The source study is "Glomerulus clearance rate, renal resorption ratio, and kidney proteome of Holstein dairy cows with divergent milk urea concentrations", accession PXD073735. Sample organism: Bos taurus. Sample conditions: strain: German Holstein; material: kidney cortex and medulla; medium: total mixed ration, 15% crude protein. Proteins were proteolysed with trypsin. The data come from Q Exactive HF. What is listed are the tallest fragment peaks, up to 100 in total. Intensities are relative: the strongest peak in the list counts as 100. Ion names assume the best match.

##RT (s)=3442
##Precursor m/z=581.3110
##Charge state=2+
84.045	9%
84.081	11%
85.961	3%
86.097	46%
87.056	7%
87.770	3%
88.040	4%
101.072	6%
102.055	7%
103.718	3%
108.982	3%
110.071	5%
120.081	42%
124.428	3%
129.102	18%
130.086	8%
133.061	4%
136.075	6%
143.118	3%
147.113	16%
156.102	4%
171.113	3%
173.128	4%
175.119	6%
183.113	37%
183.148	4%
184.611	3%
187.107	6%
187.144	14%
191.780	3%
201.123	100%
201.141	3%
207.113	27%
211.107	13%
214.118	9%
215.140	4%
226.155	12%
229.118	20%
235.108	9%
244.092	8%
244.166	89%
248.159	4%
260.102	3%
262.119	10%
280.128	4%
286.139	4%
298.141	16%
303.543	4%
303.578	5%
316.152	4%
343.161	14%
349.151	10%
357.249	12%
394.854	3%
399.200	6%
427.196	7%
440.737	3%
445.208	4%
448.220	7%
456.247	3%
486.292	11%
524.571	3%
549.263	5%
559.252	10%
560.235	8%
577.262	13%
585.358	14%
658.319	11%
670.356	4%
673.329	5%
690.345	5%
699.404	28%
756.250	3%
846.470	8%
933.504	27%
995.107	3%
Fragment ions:
| m/z | ion |
|---|---|
| 147.113 | y1 |
| 244.166 | y2 |
| 357.249 | y3 |
| 486.292 | y4 |
| 585.358 | y5 |
| 699.404 | y6 |
| 846.470 | y7 |
| 933.504 | y8 |
| 229.118 | b2 |
| 316.152 | b3 |
| 577.262 | b5 |
| 129.102 | y1-H2O |
| 130.086 | y1-NH3 |
| 226.155 | y2-H2O |
| 211.107 | b2-H2O |
| 298.141 | b3-H2O |
| 445.208 | b4-H2O |
| 559.252 | b5-H2O |
| 560.235 | b5-NH3 |
| 658.319 | b6-H2O |
| 102.055 | a1 |
| 201.123 | a2 |
| 549.263 | a5 |
| 187.107 | internal VS |
| 207.113 | internal SF-CO |
| 214.118 | internal NV |
| 235.108 | internal SF |
| 262.119 | internal FN |
| 343.161 | internal NVE |
| 349.151 | internal SFN |
| 448.220 | internal VSFN |
| 456.247 | internal NVEI |
| 84.045 | imm. E-H2O |
| 84.081 | imm. K-NH3 |
| 86.097 | imm. L/I |
| 87.056 | imm. N |
| 120.081 | imm. F |
Sequence: EVSFNVEIPK
Conf.: confident, 99%
Chemical formula: C53H84N12O17; Calculated mass: 1160.6077 Da; Precursor error: -0.3 ppm; Cleavages seen: 8 of 9; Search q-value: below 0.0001